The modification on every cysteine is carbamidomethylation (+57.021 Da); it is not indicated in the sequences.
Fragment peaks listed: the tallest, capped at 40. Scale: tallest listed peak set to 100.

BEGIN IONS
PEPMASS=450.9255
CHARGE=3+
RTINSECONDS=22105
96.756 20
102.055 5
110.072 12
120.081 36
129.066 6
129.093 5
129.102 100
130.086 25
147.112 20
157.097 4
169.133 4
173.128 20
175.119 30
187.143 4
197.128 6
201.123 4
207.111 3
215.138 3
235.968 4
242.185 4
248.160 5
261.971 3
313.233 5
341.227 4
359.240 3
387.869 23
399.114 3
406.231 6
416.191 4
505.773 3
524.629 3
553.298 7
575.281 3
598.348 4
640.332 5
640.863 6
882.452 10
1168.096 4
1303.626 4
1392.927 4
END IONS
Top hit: AGVIKELSFGTTK (0.99)
PTMs: none | Theoretical neutral mass: 1349.7555 Da | Intensity explained: 54% | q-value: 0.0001 | Source protein: T-complex protein 1 subunit epsilon (TRIADDRAFT_37252, B3RQ14) | Protein positions: 357-369
Assignments:
129.102 y(1)-H2O
120.081 imm. F
130.086 y(1)-NH3
147.112 y(1)
882.452 y(8)
553.298 y(5)
406.231 y(4)
129.066 b(2)
102.055 imm. E
640.332 y(6)
248.160 y(2)
598.348 b(6)
505.773 y(9)++

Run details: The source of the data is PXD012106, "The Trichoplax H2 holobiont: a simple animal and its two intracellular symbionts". Organism(s): Trichoplax sp. H2. Sample conditions: material: whole animals. Protein digestion was performed with trypsin. Fragmentation by HCD; spectra measured on Q Exactive.